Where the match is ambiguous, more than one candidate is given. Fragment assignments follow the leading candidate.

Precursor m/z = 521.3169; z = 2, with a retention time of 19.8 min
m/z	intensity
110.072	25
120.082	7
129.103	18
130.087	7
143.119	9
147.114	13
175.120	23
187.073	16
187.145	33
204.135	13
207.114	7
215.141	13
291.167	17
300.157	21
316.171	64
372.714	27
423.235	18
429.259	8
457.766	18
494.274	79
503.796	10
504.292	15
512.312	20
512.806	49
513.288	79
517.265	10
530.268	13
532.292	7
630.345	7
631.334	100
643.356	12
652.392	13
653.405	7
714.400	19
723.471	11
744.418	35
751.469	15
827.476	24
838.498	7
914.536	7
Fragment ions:
y1	147.11
y2	204.14
y3	291.17
b5	652.39
b6	751.47
b7	838.50
y1-H2O	129.10
y1-NH3	130.09
a6	723.47
precursor-H2O²⁺	512.31
precursor-NH3²⁺	512.81
Peptide call: RLWPVVSGK, 99%
Modifications: none
Monoisotopic mass: 1040.6131 Da
Matched intensity: 20%
Bonds covered: 4 of 8
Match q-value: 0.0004
Source protein: DNA-directed RNA polymerase subunit beta (rpoB, A0A4P6HLU9)
Order not fixed by the main ion series: R1-V5
Probable co-eluting peptide: EGLLHATFR (2+), giving y1 175.12, b2 187.07, b3 300.16, y3 423.24, y4 494.27, y5 631.33, y6 744.42

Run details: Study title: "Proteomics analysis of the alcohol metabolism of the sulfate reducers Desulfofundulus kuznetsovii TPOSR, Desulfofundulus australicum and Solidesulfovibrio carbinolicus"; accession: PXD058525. Recorded for this sample: material: cells; genotype: wild type; treatment: electron donor: ethanol; dose: 20 mM; medium: sulfate basal medium with cobalt and vitamin B12; time: mid-exponential phase. The protein sample was treated with trypsin for digestion. MS instrument: Orbitrap Exploris 480 | fragmentation: HCD.